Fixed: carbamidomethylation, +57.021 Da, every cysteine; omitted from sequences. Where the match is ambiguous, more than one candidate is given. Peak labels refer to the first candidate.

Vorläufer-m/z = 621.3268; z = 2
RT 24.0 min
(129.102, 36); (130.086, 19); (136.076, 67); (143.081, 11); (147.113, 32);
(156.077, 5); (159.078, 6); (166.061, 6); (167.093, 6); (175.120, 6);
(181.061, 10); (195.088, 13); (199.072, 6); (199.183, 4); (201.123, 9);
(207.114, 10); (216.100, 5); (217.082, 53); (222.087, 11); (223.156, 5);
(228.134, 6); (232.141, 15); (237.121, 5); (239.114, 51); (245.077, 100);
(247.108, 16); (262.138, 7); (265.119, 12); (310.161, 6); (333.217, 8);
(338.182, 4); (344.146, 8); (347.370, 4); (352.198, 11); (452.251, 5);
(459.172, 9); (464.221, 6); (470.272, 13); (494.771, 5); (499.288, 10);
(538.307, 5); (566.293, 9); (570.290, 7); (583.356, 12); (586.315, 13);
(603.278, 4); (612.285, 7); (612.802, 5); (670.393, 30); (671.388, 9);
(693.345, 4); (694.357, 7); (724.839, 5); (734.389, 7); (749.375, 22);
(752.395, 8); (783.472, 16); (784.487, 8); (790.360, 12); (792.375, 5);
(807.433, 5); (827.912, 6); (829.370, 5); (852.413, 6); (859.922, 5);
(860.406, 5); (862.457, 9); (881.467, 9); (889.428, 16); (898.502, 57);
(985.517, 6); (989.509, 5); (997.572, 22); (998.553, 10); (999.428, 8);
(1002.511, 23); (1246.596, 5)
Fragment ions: 147.113 (y1); 333.217 (y3); 470.272 (y4); 583.356 (y5); 670.393 (y6); 783.472 (y7); 898.502 (y8); 997.572 (y9); 499.288 (y9++); 245.077 (b2); 344.146 (b3); 459.172 (b4); 129.102 (y1-H2O); 130.086 (y1-NH3); 881.467 (y8-NH3); 217.082 (a2); 338.182 (SLH internal)
Best match: DEVDISLHSVK (prob. 99%)
Calculated monoisotopic mass: 1240.6299 Da
Intensity explained: 43%
Bonds covered: 8 of 10
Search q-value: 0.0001
Observed mass: 1240.639 Da
Stretches of unproven order: D1-E2, S9-V10

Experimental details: Sample conditions: organism: Plasmodium falciparum; strain: NF54; extract: streptavidin pull-down of biotinylated proteins; method: nanoLC-MS/MS Orbitrap Exploris 480 DDA positive mode. Proteins were digested with trypsin. For these spectra the fragmentation method was HCD.